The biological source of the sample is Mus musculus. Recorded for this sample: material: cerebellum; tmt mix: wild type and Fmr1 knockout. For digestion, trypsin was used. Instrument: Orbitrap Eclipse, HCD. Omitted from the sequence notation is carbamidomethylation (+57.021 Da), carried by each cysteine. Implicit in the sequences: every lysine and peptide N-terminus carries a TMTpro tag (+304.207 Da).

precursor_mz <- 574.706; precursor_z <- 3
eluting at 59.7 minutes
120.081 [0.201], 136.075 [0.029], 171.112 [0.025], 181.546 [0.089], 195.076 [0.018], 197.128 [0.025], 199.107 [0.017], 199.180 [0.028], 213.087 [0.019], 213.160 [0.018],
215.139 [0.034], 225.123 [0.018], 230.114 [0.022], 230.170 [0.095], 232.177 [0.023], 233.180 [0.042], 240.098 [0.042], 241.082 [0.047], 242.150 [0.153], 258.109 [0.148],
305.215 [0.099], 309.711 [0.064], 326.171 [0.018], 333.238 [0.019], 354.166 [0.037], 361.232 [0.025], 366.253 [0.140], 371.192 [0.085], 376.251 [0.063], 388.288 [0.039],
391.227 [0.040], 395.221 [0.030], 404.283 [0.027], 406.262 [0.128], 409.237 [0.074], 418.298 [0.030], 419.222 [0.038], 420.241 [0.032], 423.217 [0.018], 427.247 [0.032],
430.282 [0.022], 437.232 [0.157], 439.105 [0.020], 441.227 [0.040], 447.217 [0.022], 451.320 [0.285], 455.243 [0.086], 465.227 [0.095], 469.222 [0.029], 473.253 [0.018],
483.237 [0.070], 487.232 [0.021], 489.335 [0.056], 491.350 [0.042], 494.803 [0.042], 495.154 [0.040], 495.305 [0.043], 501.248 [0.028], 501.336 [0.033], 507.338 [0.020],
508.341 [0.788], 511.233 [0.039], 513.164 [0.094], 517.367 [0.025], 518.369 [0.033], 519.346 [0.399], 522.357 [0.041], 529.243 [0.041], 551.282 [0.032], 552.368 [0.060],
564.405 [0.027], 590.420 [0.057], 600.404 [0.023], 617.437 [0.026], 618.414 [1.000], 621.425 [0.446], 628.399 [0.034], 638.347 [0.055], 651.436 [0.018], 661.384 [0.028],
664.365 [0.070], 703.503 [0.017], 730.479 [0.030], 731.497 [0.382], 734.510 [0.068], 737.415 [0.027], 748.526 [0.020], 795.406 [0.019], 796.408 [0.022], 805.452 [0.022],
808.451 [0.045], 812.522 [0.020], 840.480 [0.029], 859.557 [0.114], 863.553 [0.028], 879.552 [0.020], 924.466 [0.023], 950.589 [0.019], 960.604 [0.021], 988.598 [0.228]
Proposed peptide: TIVLQEIIGK
How sure: 99%
Elemental formula: C67[13C]14H142N14[15N]4O21
Share of listed intensity explained: 60%
Organism: Mus musculus
Observed mass: 1721.096 Da
Stretches of unproven order: none
Marked peaks: 451.320 [y(1)] | 508.341 [y(2)] | 621.425 [y(3)] | 734.510 [y(4)] | 863.553 [y(5)] | 406.262 [b(1)] | 519.346 [b(2)] | 618.414 [b(3)] | 731.497 [b(4)] | 859.557 [b(5)] | 988.598 [b(6)] | 501.336 [b(2)-H2O] | 600.404 [b(3)-H2O] | 491.350 [a(2)] | 590.420 [a(3)] | 703.503 [a(4)] | 960.604 [a(6)] | 171.112 [int. IG] | 213.160 [int. IV] | 230.114 [int. QE-CO] | 240.098 [int. QE-H2O] | 242.150 [int. LQ] | 258.109 [int. QE] | 371.192 [int. LQE] | 305.215 [tag ion]